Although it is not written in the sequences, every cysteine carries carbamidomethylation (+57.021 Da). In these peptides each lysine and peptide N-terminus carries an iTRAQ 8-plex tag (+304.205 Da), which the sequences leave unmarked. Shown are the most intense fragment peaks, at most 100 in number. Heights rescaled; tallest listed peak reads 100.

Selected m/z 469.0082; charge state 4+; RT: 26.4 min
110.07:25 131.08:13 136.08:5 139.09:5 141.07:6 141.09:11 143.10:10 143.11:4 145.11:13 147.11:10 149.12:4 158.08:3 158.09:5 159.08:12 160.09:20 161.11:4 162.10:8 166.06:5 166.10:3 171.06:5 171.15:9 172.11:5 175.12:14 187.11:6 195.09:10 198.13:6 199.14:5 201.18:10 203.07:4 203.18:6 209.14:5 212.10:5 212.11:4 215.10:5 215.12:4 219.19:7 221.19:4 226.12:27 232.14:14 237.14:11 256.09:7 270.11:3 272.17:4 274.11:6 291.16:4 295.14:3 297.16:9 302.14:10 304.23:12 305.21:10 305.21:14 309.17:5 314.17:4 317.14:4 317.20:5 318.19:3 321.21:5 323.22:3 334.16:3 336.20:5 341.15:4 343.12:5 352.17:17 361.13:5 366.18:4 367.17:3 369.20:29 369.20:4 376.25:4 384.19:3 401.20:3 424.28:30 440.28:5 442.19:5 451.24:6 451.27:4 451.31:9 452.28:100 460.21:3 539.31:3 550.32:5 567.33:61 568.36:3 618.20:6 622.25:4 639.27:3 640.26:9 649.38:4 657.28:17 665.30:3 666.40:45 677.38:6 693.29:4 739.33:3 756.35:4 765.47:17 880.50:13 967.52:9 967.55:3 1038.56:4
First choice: FPQASASDVVVVHGR
P(correct): 0.99
Competing matches: -
Elemental formula: C76[13C]7H133N24[15N]O24 | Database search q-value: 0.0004 | Source protein: 3-ketoacyl-CoA thiolase A, peroxisomal (Acaa1a, Q921H8) | Protein positions: 30-44 | Protein's organism: Mus musculus | Observed mass: 1872.004 Da | Order taken from the database: P2-Q3, A4-S5
Fragment ions: b1 at 452.28, y5 at 567.33, y6 at 666.40, a1 at 424.28, y3 at 369.20, int PQ at 226.12, imm(H) at 110.07, y7 at 765.47, y3-NH3 at 352.17, y1 at 175.12, tag ion at 305.21, y2 at 232.14, y8 at 880.50, int VH at 237.14, int SDV at 302.14, int HG at 195.09, int PQA at 297.16, y9 at 967.52, int VV-CO at 171.15, int DV-CO at 187.11, b3 at 677.38, y4-NH3 at 451.24, int DV at 215.10, y1-NH3 at 158.09, y5-NH3 at 550.32, int SASD at 361.13, int VVH at 336.20, int VV at 199.14, int VH-CO at 209.14, y6-NH3 at 649.38, y10 at 1038.56, int DVV at 314.17, int SDVV at 401.20, int PQAS at 384.19

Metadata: Species: Mus musculus. Sample details: material: cultured fibroblast cells; time: 24 h treatment; medium: DMEM with 10% fetal bovine serum; mixed in run: normal NIH-3T3 and Ras-transformed NIH-3T3 cells treated with vehicle (DMSO), geldanamycin, PU-H71 or pochoxime A. Digestion was done with trypsin. Spectra from TripleTOF 5600.